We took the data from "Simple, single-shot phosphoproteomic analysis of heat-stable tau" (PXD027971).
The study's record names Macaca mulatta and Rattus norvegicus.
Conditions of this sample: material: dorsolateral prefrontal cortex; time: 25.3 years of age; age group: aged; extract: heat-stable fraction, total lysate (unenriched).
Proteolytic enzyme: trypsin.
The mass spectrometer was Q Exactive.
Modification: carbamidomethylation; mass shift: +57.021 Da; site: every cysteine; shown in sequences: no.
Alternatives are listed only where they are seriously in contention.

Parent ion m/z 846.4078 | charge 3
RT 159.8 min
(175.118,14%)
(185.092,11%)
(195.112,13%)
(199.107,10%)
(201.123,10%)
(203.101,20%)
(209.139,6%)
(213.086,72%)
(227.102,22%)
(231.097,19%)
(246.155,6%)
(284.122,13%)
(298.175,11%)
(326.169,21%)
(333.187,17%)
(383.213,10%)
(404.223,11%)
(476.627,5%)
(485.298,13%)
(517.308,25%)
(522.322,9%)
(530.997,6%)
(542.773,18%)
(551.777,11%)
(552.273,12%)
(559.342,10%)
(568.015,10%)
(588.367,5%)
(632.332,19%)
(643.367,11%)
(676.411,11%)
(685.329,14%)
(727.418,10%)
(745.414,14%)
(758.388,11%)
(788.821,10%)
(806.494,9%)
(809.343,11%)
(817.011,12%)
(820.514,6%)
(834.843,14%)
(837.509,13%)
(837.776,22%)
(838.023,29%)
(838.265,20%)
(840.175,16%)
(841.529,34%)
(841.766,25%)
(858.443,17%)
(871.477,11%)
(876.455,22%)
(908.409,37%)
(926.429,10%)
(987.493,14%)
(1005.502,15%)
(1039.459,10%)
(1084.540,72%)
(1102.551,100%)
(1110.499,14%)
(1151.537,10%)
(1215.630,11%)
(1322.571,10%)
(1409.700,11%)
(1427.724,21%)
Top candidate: DFYKN(-nh3)GTVMAPDLPEMLDLAGTR
How sure: 0.65
Lower-ranked matches: other (0.35)
Precursor neutral mass: 2536.202 Da
Interpreted peaks: {"175.118": "y1", "185.092": "internal-PD-CO", "199.107": "internal-PE-CO", "201.123": "internal-TV", "213.086": "internal-PD", "227.102": "internal-PE", "284.122": "internal-APD", "326.169": "internal-PDL", "333.187": "y3", "404.223": "y4", "517.308": "y5", "542.773": "y10-H2O++", "551.777": "y10++", "632.332": "y6", "727.418": "y7-H2O", "745.414": "y7", "809.343": "b7", "858.443": "y8-H2O", "876.455": "y8", "908.409": "b8", "987.493": "y9-H2O", "1005.502": "y9", "1039.459": "b9", "1084.540": "y10-H2O", "1102.551": "y10", "1110.499": "b10", "1215.630": "y11", "1322.571": "b12", "1409.700": "y13-H2O", "1427.724": "y13"}